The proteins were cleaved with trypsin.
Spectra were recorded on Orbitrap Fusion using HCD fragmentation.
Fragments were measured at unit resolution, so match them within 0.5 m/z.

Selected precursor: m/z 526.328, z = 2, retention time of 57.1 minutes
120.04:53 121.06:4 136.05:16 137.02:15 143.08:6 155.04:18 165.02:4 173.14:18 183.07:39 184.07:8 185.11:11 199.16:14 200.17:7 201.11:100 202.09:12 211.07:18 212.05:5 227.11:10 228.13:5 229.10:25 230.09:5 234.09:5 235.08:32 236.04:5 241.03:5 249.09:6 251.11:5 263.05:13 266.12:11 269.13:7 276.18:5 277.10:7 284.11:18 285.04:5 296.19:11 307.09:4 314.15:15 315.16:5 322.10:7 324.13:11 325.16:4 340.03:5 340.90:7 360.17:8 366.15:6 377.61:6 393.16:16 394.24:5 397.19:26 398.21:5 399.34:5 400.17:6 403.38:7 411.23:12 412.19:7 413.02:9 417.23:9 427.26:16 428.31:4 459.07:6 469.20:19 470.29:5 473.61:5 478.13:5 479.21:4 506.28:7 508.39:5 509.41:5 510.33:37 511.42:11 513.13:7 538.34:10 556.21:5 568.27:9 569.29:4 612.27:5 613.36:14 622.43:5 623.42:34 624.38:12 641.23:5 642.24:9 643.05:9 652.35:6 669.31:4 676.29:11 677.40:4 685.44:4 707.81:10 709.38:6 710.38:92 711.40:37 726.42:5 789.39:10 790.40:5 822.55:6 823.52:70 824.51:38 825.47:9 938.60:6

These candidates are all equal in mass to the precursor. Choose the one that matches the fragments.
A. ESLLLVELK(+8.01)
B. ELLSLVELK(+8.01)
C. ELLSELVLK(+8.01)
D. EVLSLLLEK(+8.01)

The answer is EVLSLLLEK(+8.01), option D.

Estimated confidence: secure
Marked peaks: 155.04 -> y1, 201.11 -> a2, 211.07 -> b2-H2O, 229.10 -> b2, 266.12 -> y2-H2O, 284.11 -> y2, 314.15 -> a3, 324.13 -> b3-H2O, 397.19 -> y3, 398.21 -> y3 13C, 411.23 -> b4-H2O, 510.33 -> y4, 511.42 -> y4 13C, 623.42 -> y5, 624.38 -> y5 13C, 710.38 -> y6, 711.40 -> y6 13C, 823.52 -> y7, 824.51 -> y7 13C